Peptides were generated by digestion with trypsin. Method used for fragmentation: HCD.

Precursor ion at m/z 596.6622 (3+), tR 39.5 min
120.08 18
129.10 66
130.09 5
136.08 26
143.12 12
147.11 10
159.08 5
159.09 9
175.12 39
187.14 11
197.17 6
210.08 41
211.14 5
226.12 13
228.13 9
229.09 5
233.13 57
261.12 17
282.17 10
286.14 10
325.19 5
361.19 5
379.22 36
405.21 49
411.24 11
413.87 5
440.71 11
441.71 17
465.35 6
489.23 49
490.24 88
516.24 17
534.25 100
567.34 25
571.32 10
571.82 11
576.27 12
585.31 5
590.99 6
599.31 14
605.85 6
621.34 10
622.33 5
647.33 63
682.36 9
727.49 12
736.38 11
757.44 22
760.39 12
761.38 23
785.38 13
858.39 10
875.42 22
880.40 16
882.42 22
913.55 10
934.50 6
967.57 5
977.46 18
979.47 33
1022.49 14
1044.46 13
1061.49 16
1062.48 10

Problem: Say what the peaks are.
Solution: 534.25 is y(4) | 647.33 is y(5) | 405.21 is y(3) | 175.12 is y(1) | 761.38 is y(6) | 875.42 is y(7) | 516.24 is y(4)-18 | 1061.49 is y(9) | 1044.46 is y(9)-17 | 727.49 is b(6) | 571.82 is b(10)(2+)+i | 858.39 is y(7)-17 | 913.55 is b(8) | 571.32 is b(10)(2+) | 465.35 is b(4)-18 | 590.99 is p-17(3+)

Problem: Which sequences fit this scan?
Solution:
- KLKLLMGENNLETER | confident

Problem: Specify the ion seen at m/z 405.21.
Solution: That's y(3) at m/z 405.21, in other words the last 3 residues (TER), charge 1+.